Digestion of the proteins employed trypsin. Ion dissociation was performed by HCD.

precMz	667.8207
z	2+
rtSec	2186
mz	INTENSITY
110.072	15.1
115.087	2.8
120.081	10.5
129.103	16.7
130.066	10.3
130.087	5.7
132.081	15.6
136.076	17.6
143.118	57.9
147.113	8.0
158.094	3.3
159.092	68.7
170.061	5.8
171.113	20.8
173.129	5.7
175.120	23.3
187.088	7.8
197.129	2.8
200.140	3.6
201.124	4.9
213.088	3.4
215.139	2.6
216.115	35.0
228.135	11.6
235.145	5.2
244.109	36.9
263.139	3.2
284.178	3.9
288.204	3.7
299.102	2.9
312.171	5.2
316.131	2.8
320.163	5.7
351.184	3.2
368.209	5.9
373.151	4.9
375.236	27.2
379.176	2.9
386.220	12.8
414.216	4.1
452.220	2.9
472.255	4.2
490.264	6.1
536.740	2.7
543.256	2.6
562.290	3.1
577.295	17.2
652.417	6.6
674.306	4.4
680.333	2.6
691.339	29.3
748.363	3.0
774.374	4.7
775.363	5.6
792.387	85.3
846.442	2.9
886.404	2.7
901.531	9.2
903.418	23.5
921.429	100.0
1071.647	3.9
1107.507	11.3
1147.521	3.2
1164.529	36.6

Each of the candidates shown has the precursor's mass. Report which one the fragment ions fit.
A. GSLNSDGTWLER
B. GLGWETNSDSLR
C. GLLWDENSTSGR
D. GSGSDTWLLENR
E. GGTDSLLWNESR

(B)

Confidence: 99%
Peak assignments: y1 = 175.120; y2 = 288.204; y3 = 375.236; y4 = 490.264; y5 = 577.295; y6 = 691.339; y7 = 792.387; y8 = 921.429; y9 = 1107.507; y10 = 1164.529; b2 = 171.113; b3 = 228.135; b4 = 414.216; b5 = 543.256; y1-NH3 = 158.094; y4-H2O = 472.255; y6-NH3 = 674.306; y7-H2O = 774.374; y7-NH3 = 775.363; y8-H2O = 903.418; a2 = 143.118; a3 = 200.140; a4 = 386.220; internal SL-CO = 173.129; internal SL = 201.124; internal GW-CO = 216.115; internal GW = 244.109; internal WE = 316.131; internal GWE = 373.151; imm W = 159.092